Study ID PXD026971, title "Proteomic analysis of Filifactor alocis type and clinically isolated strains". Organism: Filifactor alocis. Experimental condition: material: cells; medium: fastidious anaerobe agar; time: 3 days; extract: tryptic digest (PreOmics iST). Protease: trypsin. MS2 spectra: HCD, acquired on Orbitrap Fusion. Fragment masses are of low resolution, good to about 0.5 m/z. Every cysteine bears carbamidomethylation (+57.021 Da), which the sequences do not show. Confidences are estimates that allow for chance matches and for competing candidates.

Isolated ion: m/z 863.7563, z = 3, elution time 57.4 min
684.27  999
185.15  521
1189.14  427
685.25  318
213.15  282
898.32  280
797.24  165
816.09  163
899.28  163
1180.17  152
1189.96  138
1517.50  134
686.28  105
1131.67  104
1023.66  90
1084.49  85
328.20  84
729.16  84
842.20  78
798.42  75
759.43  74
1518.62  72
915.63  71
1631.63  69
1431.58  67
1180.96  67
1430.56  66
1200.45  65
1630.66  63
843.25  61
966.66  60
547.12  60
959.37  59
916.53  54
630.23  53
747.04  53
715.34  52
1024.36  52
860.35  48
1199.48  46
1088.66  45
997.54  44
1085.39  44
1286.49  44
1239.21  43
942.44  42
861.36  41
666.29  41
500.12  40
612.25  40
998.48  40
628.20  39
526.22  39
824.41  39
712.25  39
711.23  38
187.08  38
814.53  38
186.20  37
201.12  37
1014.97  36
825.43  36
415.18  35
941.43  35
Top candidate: IVDSENTTVLSGSSDSVTIPSHESK
How sure: very high, 99%
Theoretical neutral mass: 2588.2453 Da
Bonds covered: 17 of 24
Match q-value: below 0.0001
Labelled peaks: y4 500.12, y6 +PS 684.27, y7 +I 797.24, y8 +T 898.32, y9 +V 997.54, y10 +S 1084.49, y11 +D 1199.48, y12 +S 1286.49, y14 +GS 1430.56, y15 +S 1517.50, y16 +L 1630.66, y16++ 816.09, y19++ +TTV 966.66, y20++ +N 1023.66, y22++ +SE 1131.67, y23++ +D 1189.14, b2 +IV 213.15, b3 +D 328.20, b4 +S 415.18, b8 860.35, b9 +V 959.37, y6-H2O 666.29, y23-H2O++ 1180.17, b5-H2O 526.22, b9-H2O 941.43, b9-NH3 942.44, a2 185.15, y6 isotope 685.25, y7 isotope 798.42, y8 isotope 899.28, y10 isotope 1085.39, y14 isotope 1431.58, y15 isotope 1518.62, y16 isotope 1631.63